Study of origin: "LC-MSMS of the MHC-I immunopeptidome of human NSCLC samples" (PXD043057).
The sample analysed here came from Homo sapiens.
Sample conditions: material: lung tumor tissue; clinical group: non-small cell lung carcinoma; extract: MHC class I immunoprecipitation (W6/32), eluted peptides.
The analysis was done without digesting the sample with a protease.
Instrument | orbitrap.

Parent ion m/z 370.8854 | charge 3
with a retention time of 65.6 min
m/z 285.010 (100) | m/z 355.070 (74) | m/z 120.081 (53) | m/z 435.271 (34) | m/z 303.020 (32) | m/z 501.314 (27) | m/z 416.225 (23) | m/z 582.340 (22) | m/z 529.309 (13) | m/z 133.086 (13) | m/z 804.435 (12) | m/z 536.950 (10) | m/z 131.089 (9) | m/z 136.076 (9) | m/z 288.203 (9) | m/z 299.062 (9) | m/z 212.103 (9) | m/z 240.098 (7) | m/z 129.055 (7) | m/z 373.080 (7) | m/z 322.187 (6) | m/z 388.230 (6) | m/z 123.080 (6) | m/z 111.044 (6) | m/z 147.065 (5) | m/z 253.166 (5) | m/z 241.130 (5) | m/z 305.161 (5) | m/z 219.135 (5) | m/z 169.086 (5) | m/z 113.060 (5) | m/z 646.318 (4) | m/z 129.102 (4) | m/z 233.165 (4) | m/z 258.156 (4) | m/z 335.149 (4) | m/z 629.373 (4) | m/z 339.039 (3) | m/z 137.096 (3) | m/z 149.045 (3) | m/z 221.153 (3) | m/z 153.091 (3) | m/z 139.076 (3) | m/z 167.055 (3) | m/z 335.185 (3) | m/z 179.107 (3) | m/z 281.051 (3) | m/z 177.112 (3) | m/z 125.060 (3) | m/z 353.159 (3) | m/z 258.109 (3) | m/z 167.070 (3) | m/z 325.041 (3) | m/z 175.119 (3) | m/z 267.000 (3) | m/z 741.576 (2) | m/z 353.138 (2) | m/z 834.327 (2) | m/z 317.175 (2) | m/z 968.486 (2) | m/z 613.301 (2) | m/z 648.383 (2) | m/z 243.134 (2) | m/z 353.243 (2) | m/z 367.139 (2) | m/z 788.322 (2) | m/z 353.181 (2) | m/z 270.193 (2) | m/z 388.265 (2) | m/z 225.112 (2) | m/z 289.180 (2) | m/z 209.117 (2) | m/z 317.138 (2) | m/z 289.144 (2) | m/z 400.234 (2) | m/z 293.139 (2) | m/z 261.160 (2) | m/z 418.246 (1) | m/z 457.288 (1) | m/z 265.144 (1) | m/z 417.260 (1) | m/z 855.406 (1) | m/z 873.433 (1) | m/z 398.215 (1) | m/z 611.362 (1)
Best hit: TRTGLFLRF - near certain
Modifications: none; Monoisotopic mass: 1109.6346 Da; Precursor error: -0.2 ppm; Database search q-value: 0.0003; Neutral mass: 1109.634 Da; Stretches of unproven order: T1-R2, T3-G4, R8-F9
Interpreted peaks: imm(F) at 120.081, b2-NH3 at 241.130, b2 at 258.156, y2-NH3 at 305.161, y2 at 322.187, a4 at 388.230, b4-H2O at 398.215, b4 at 416.225, y3-H2O at 417.260, y3-NH3 at 418.246, y3 at 435.271, a5 at 501.314, b5 at 529.309, y4 at 582.340